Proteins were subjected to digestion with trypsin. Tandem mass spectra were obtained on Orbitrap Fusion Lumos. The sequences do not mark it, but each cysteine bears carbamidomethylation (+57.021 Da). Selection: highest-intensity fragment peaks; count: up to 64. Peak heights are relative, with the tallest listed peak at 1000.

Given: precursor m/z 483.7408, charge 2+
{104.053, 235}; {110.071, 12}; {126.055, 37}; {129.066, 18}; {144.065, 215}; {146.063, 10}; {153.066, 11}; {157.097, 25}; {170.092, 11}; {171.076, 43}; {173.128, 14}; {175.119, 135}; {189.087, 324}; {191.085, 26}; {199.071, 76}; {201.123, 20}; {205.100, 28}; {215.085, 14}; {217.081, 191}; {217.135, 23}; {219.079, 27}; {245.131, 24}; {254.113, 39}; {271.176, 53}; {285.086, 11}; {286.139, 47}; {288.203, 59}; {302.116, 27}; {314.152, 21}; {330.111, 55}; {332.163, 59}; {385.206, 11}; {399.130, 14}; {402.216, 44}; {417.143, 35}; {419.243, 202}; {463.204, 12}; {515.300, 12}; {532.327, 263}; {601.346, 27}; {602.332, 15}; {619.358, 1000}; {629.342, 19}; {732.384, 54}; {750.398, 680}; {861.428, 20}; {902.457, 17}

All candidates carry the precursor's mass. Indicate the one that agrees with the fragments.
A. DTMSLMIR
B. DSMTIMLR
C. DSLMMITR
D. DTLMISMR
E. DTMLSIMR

A
Ion matches (b and y): 7 for A, 4 for B, 1 for C, 3 for D and 5 for E.

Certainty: secure, 99%
Labelled peaks:
- 619.358: y5
- 750.398: y6
- 189.087: a2
- 532.327: y4
- 104.053: imm M
- 419.243: y3
- 217.081: b2
- 175.119: y1
- 199.071: b2-H2O
- 288.203: y2
- 332.163: int. MSL
- 330.111: b3-H2O
- 732.384: y6-H2O
- 271.176: y2-NH3
- 402.216: y3-NH3
- 417.143: b4-H2O
- 219.079: int. MS
- 601.346: y5-H2O
- 191.085: int. MS-CO
- 245.131: int. LM
- 217.135: int. LM-CO
- 314.152: int. MSL-H2O
- 201.123: int. SL
- 602.332: y5-NH3
- 173.128: int. SL-CO
- 463.204: int. MSLM
- 515.300: y4-NH3